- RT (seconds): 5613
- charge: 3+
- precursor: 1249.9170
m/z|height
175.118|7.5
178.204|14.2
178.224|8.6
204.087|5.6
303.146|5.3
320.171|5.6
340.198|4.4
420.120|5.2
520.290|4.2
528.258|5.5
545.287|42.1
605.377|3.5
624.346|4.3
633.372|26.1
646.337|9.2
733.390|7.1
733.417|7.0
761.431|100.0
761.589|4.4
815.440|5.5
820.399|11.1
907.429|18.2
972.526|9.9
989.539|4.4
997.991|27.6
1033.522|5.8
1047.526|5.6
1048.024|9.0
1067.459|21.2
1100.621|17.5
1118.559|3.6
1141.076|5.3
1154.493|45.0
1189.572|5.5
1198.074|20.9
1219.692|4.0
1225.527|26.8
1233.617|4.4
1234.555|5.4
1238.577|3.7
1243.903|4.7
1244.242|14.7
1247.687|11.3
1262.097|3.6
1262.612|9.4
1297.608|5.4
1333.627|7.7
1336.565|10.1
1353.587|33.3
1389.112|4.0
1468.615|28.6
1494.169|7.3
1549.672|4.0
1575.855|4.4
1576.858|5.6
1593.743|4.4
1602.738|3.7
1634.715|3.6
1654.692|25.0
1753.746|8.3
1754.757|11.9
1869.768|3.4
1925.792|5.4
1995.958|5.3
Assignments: 175.118 (y_1); 303.146 (b_2-NH3); 320.171 (b_2); 340.198 (PNK internal); 420.120 (C(cam)SGD internal); 520.290 (b_4); 528.258 (y_4-NH3); 545.287 (y_4); 605.377 (a_5); 624.346 (b_10(2+)); 633.372 (b_5); 646.337 (y_5); 761.431 (b_6); 820.399 (y_7); 907.429 (y_8); 972.526 (b_8); 997.991 (b_18(2+)); 1047.526 (b_19(2+)); 1048.024 (b_19(2+)+i); 1067.459 (y_9); 1100.621 (b_9); 1154.493 (y_10); 1189.572 (b_21-NH3(2+)); 1198.074 (b_21(2+)); 1219.692 (a_10); 1225.527 (y_11); 1243.903 (parent-H2O(3+)); 1244.242 (parent-NH3(3+)); 1247.687 (b_10); 1262.097 (b_22(2+)); 1336.565 (y_12-NH3); 1353.587 (y_12); 1468.615 (y_13); 1494.169 (y_27(2+)); 1549.672 (y_28-NH3(2+)); 1575.855 (b_14); 1576.858 (b_14+i); 1654.692 (y_14); 1753.746 (y_15); 1754.757 (y_15+i); 1925.792 (y_17)
Putative peptide: YRSLLQPNKFGGTIC(cam)SGDVWDQASC(cam)SSSTPC(cam)IR [99%]
Modified residues: carbamidomethylation on C15, carbamidomethylation on C25 and carbamidomethylation on C31; Theoretical neutral mass: 3746.7239 Da; Share of listed intensity explained: 83%; Cleavages seen: 21 of 32

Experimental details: The biological material was derived from Macaca mulatta. Sample details: material: depleted plasma; health: cortical injury of primary motor cortex; time: 14 days after injury (before second infusion). The protease here was trypsin. The mass spectrometer used was Orbitrap Fusion Lumos, with HCD as the fragmentation method.